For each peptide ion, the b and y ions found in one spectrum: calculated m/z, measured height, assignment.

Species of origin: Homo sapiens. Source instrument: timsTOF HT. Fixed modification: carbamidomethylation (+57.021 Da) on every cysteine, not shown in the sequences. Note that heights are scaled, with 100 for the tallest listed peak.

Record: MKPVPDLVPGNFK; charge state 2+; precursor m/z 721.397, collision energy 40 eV
260.143 (2.6) (b2)
294.181 (0.7) (y2)
357.195 (1.5) (b3)
408.224 (2.4) (y3)
456.264 (5.4) (b4)
465.246 (4.1) (y4)
553.317 (1.4) (b5)
562.298 (100.0) (y5)
661.367 (7.1) (y6)
668.344 (0.5) (b6)
774.451 (7.1) (y7)
781.428 (1.7) (b7)
880.496 (3.3) (b8)
889.478 (4.6) (y8)
977.549 (0.6) (b9)
986.531 (57.2) (y9)
1034.570 (0.3) (b10)
1085.599 (4.0) (y10)
1148.613 (1.4) (b11)
1182.652 (19.2) (y11)
1295.682 (0.6) (b12)
1310.747 (1.1) (y12)

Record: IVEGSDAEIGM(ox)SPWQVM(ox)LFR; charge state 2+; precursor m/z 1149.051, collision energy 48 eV
322.187 (39.9) (y2)
342.202 (51.0) (b3)
435.271 (37.4) (y3)
486.256 (44.4) (b5)
582.307 (100.0) (y4)
601.283 (27.3) (b6)
672.320 (53.5) (b7)
681.375 (37.4) (y5)
801.362 (56.1) (b8)
809.434 (20.7) (y6)
914.447 (42.4) (b9)
971.468 (52.5) (b10)
995.513 (33.8) (y7)
1092.566 (41.9) (y8)
1118.503 (63.6) (b11)
1179.598 (44.4) (y9)
1205.535 (22.7) (b12)
1326.633 (22.2) (y10)
1383.655 (26.3) (y11)
1488.667 (14.1) (b14)
1496.739 (18.7) (y12)
1616.726 (13.6) (b15)

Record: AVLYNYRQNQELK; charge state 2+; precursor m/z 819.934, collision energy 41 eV
260.197 (77.8) (y2)
284.197 (100.0) (b3)
389.239 (75.9) (y3)
447.260 (40.7) (b4)
517.298 (79.6) (y4)
561.303 (36.1) (b5)
631.341 (35.2) (y5)
759.400 (36.1) (y6)
880.468 (75.0) (b7)
915.501 (38.0) (y7)
1078.564 (82.4) (y8)
1122.569 (33.3) (b9)
1192.607 (26.9) (y9)
1250.628 (32.4) (b10)
1355.670 (53.7) (y10)
1379.670 (31.5) (b11)
1468.754 (36.1) (y11)
1492.754 (32.4) (b12)

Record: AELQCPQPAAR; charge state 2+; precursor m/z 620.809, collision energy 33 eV
414.246 (54.2) (y4)
542.305 (41.7) (y5)
602.260 (100.0) (b5)
639.357 (60.4) (y6)
799.388 (50.0) (y7)

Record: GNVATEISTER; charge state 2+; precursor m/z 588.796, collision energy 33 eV
271.140 (15.9) (b3)
304.162 (13.2) (y2)
342.177 (11.8) (b4)
405.209 (10.5) (y3)
443.225 (17.4) (b5)
492.241 (22.8) (y4)
572.267 (10.8) (b6)
605.325 (40.4) (y5)
685.352 (10.8) (b7)
734.368 (50.2) (y6)
835.416 (92.6) (y7)
906.453 (100.0) (y8)
1005.521 (11.5) (y9)

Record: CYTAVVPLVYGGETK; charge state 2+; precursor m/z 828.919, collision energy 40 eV
248.160 (1.5) (y2)
324.101 (16.2) (b2)
377.203 (2.5) (y3)
425.149 (2.0) (b3)
434.225 (4.4) (y4)
491.246 (9.0) (y5)
496.186 (21.5) (b4)
595.254 (27.8) (b5)
654.309 (8.8) (y6)
694.323 (11.3) (b6)
753.378 (5.5) (y7)
791.376 (1.5) (b7)
866.462 (4.0) (y8)
904.460 (0.5) (b8)
963.515 (100.0) (y9)
1003.528 (1.5) (b9)
1062.583 (27.5) (y10)
1161.651 (11.1) (y11)
1166.591 (1.7) (b10)
1223.613 (0.5) (b11)
1232.688 (9.1) (y12)
1333.736 (5.0) (y13)
1496.800 (0.6) (y14)

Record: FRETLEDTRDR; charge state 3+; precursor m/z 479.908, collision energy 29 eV
274.151 (100.0) (y4++)
290.146 (16.9) (y2)
304.177 (8.3) (b2)
331.664 (20.1) (y5++)
388.701 (9.6) (b6++)
396.186 (10.0) (y6++)
433.219 (16.9) (b3)
446.247 (13.0) (y3)
452.728 (28.2) (y7++)
503.252 (23.9) (y8++)
534.267 (43.2) (b4)
547.295 (11.3) (y4)
567.773 (30.6) (y9++)
574.788 (23.7) (b9++)
632.302 (58.7) (b10++)
647.351 (29.5) (b5)
662.322 (10.7) (y5)
776.394 (19.2) (b6)
791.364 (17.3) (y6)
891.421 (72.7) (b7)
904.448 (20.5) (y7)
992.468 (9.6) (b8)

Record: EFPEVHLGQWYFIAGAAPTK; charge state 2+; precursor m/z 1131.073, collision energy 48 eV
277.118 (15.9) (b2)
345.213 (52.8) (y3)
374.171 (12.6) (b3)
416.250 (52.8) (y4)
487.287 (47.1) (y5)
503.214 (40.6) (b4)
544.309 (23.6) (y6)
602.282 (100.0) (b5)
615.346 (35.0) (y7)
728.430 (14.2) (y8)
739.341 (35.4) (b6)
852.425 (38.2) (b7)
875.499 (25.2) (y9)
909.446 (15.0) (b8)
1037.505 (21.1) (b9)
1038.562 (23.6) (y10)
1223.584 (15.9) (b10)
1224.641 (35.0) (y11)
1352.700 (15.9) (y12)
1386.648 (21.9) (b11)
1409.721 (12.6) (y13)
1522.805 (10.2) (y14)
1646.800 (22.8) (b13)
1659.864 (16.3) (y15)

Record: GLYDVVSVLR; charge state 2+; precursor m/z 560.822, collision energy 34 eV
334.176 (40.5) (b3)
449.203 (100.0) (b4)
474.303 (68.4) (y4)
573.372 (84.8) (y5)
672.440 (89.9) (y6)
787.467 (97.5) (y7)
950.531 (83.5) (y8)

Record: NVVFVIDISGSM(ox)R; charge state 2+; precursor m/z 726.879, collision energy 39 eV
214.119 (39.2) (b2)
313.187 (94.3) (b3)
322.154 (39.2) (y2)
409.186 (34.1) (y3)
460.255 (100.0) (b4)
466.208 (16.5) (y4)
553.240 (58.0) (y5)
559.324 (60.8) (b5)
666.324 (83.5) (y6)
672.408 (26.1) (b6)
781.351 (42.0) (y7)
787.435 (33.0) (b7)
894.435 (93.8) (y8)
987.551 (17.6) (b9)
993.503 (55.7) (y9)
1140.572 (89.2) (y10)
1239.640 (47.7) (y11)

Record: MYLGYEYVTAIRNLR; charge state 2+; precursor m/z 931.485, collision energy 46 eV
295.111 (34.9) (b2)
465.217 (34.9) (b4)
558.347 (71.1) (y4)
628.280 (100.0) (b5)
671.431 (30.1) (y5)
742.468 (38.5) (y6)
843.516 (44.6) (y7)
1105.648 (78.3) (y9)
1397.754 (60.3) (y11)

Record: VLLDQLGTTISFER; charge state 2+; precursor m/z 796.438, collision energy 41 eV
213.160 (11.7) (b2)
304.162 (13.9) (y2)
326.244 (2.8) (b3)
441.271 (16.1) (b4)
451.230 (7.8) (y3)
538.262 (48.3) (y4)
569.329 (34.3) (b5)
651.346 (21.6) (y5)
682.413 (11.8) (b6)
739.435 (2.1) (b7)
752.394 (20.0) (y6)
840.483 (3.2) (b8)
853.441 (29.7) (y7)
910.463 (100.0) (y8)
941.530 (2.6) (b9)
1023.547 (46.5) (y9)
1054.614 (3.7) (b10)
1141.646 (2.4) (b11)
1151.605 (19.4) (y10)
1266.632 (22.4) (y11)
1379.717 (16.3) (y12)
1492.801 (1.7) (y13)

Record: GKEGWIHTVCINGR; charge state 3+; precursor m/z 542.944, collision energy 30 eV
315.166 (41.4) (b3)
346.183 (52.1) (y3)
404.709 (23.6) (b7++)
459.267 (37.1) (y4)
478.740 (32.9) (y8++)
535.282 (91.4) (y9++)
558.267 (45.7) (b5)
619.298 (100.0) (y5)
628.322 (67.9) (y10++)
656.833 (76.4) (y11++)
698.346 (22.9) (b12++)
718.366 (41.4) (y6)
721.354 (52.1) (y12++)
819.414 (40.0) (y7)
909.458 (41.4) (b8)
956.473 (62.2) (y8)

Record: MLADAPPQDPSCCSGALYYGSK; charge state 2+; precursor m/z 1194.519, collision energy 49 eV
291.166 (100.0) (y3)
316.169 (63.1) (b3)
454.230 (74.8) (y4)
502.233 (52.4) (b5)
599.286 (26.2) (b6)
696.339 (48.5) (b7)
801.414 (40.8) (y7)
858.436 (33.0) (y8)
939.424 (65.0) (b9)
1449.614 (56.3) (y13)